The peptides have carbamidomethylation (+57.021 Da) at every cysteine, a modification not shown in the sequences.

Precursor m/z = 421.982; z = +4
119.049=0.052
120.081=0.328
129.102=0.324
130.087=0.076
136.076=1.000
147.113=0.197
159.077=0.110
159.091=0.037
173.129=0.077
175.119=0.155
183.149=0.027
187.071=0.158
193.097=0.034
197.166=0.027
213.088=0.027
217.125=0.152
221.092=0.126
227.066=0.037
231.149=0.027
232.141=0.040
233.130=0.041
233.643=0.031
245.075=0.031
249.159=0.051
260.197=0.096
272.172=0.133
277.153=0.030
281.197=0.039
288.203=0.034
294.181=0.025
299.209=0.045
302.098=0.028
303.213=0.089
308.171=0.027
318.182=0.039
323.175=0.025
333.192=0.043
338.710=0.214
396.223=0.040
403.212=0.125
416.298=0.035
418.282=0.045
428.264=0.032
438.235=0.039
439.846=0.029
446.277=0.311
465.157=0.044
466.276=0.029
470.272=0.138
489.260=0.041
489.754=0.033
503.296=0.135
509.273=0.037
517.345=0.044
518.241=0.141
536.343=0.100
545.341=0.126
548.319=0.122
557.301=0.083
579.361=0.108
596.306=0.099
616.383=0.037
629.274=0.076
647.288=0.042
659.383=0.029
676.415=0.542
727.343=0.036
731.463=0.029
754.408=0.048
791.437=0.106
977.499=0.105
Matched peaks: 147.113 is y1 +K, 303.213 is y2 +R, 416.298 is y3 +L, 579.361 is y4 +Y, 676.415 is y5 +P, 338.710 is y5++, 791.437 is y6 +D, 396.223 is y6++, 977.499 is y8 +GE, 489.260 is y8++, 299.209 is b3 +KGL, 446.277 is b4 +F, 545.341 is b5 +V, 129.102 is y1-H2O, 130.087 is y1-NH3, 659.383 is y5-NH3, 281.197 is b3-H2O, 428.264 is b4-H2O, 418.282 is a4, 517.345 is a5, 159.077 is internal-GE-CO, 187.071 is internal-GE, 193.097 is internal-YG-CO, 213.088 is internal-DP, 221.092 is internal-YG, 227.066 is internal-ED-H2O, 245.075 is internal-ED, 249.159 is internal-YL-CO, 277.153 is internal-YL, 302.098 is internal-GED, 318.182 is internal-GLF, 120.081 is immonium F, 136.076 is immonium Y
Sequence: KGLFVYGEDPYLRK
How sure: very high, 99%
Modifications: none
Chemical formula: C80H121N19O21
Explained intensity: 65%
Bond coverage: 10 of 13
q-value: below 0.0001
Taxon: Streptococcus mutans

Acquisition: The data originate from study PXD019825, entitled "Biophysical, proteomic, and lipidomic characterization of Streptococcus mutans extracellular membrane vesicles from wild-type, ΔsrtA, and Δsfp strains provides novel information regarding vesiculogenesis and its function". Material from Streptococcus mutans serotype C was analysed. Recorded for this sample: material: cytoplasmic membrane; medium: Terleckyj defined medium; genotype: srtA deletion. Digestion of the proteins employed trypsin. Analysis was carried out on Q Exactive HF.